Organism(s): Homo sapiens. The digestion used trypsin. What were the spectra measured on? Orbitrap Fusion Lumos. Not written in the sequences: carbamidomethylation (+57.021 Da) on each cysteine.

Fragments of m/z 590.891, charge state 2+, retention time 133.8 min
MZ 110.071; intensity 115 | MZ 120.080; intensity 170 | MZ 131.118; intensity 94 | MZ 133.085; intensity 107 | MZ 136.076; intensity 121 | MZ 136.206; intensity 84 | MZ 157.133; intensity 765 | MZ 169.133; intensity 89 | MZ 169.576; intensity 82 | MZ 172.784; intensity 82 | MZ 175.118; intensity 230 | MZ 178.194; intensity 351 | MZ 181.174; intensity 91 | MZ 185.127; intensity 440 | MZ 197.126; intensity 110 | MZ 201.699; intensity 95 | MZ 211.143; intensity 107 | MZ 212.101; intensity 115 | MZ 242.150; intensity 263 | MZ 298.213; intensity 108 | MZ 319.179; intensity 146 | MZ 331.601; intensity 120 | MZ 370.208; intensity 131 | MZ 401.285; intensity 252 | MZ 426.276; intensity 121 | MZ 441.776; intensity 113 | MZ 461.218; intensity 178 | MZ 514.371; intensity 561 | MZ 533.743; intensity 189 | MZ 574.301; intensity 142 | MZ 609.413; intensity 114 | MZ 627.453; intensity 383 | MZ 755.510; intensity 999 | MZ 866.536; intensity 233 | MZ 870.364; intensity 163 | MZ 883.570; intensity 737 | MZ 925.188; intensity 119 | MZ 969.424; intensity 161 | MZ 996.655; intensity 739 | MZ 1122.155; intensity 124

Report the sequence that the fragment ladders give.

The precursor ion (m/z 590.891, charge 2+) has a neutral mass of 1179.767 Da.

y series, reading in from the C-terminus, initial value water plus a proton (19.018):
y1 175.118: +156.100 = R
y3 401.285: +226.167 = tentatively L/I + L/I
y4 514.371: +113.086 = L/I
y5 627.453: +113.082 = L/I
y6 755.510: +128.057 = Q
y7 883.570: +128.060 = Q
y8 996.655: +113.085 = L/I
Last y ion to whole peptide (MH+): 184.12 = a mass that would fit A + L/I

b ladder, read from the N-terminal end, beginning with a proton (1.007):
b2 185.127: +184.120 = a mass that would fit A + L/I
b3 298.213: +113.086 = L/I

Putting the steps together: <gap 184.120>LQQLL<gap 226.167>R. This is not a full sequence. Read L as L or I.

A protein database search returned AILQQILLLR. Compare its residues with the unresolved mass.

AI accounts for the 184.120 gap (calc. 184.121).
LL accounts for the 226.167 gap (calc. 226.168).
Its calculated mass is 1179.770 Da, and the precursor gives 1179.767.

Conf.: almost certain
Marked peaks: 755.51 -> y6, 157.13 -> a2, 996.66 -> y8, 883.57 -> y7, 514.37 -> y4, 185.13 -> b2, 627.45 -> y5, 242.15 -> internal LQ, 401.29 -> y3, 866.54 -> y7-NH3, 175.12 -> y1, 370.21 -> internal LQQ, 298.21 -> b3